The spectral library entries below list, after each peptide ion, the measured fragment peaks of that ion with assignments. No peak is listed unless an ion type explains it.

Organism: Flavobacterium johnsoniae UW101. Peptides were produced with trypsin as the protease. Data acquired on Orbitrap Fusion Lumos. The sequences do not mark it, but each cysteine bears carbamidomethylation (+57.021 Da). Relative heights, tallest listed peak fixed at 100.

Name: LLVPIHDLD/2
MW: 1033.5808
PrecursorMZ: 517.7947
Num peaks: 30
110.07 15 imm H
134.04 3 y1
169.13 2 internal VP-CO
183.15 2 internal PI-CO
185.16 3 internal LV-CO
197.13 2 internal VP
199.18 100 a2
211.14 1 internal PI
213.16 1 internal LV
227.17 96 b2
229.12 2 y2-H2O
251.15 4 internal IH
253.09 29 internal HD
326.24 3 b3
348.20 15 internal PIH
355.18 9 y6++
366.18 13 internal IHD
404.71 1 y7++
447.27 5 internal VPIH
463.23 35 internal PIHD
479.26 2 internal IHDL
481.20 7 y4-H2O
499.21 56 y4
576.31 21 internal PIHDL
612.30 6 y5
691.34 6 y6-H2O
709.35 54 y6
790.40 2 y7-H2O
808.41 27 y7
921.50 2 y8
Match probability: 99%

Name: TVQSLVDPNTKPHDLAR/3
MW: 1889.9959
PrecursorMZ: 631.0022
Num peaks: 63
173.13 83 a2
175.12 6 y1
184.11 1 internal PN-CO
188.10 3 internal QS-CO
198.09 7 internal QS-H2O
201.12 25 b2
212.10 8 internal PN
212.14 3 internal TK-H2O
215.10 1 internal VD
216.10 10 internal QS
228.13 2 internal VQ
230.15 5 internal TK
246.15 2 y2
300.19 1 internal SLV
301.19 1 a3
311.17 8 b3-H2O
312.15 4 b3-NH3
313.15 10 internal PNT
326.18 1 internal NTK-H2O
327.13 1 internal DPN
328.19 3 internal LVD
329.18 12 b3
344.19 1 internal NTK
354.69 3 y6++
359.24 16 y3
398.20 4 b4-H2O
415.22 2 internal SLVD
416.21 3 b4
418.74 2 y7++
428.18 4 internal DPNT
428.25 1 internal VQSL
441.24 9 internal PNTK
469.26 2 y8++
474.26 5 y4
511.28 2 b5-H2O
517.77 1 y9-NH3++
526.28 5 y9++
565.80 7 y10-H2O++
566.30 10 y10-NH3++
574.81 99 y10++
611.32 6 y5
623.32 3 y11-H2O++
623.81 3 y11-NH3++
673.35 1 y12-NH3++
681.86 11 y12++
691.35 2 y6-NH3
708.37 100 y6
738.40 9 y13++
772.91 2 y14-H2O++
781.91 22 y14++
836.47 14 y7
836.94 6 y15-H2O++
837.43 13 y15-NH3++
845.94 8 y15++
937.51 13 y8
1034.53 2 y9-NH3
1051.56 6 y9
1131.58 6 y10-NH3
1148.61 53 y10
1245.62 1 y11-H2O
1246.61 2 y11-NH3
1263.63 14 y11
1362.70 3 y12
Match probability: 99%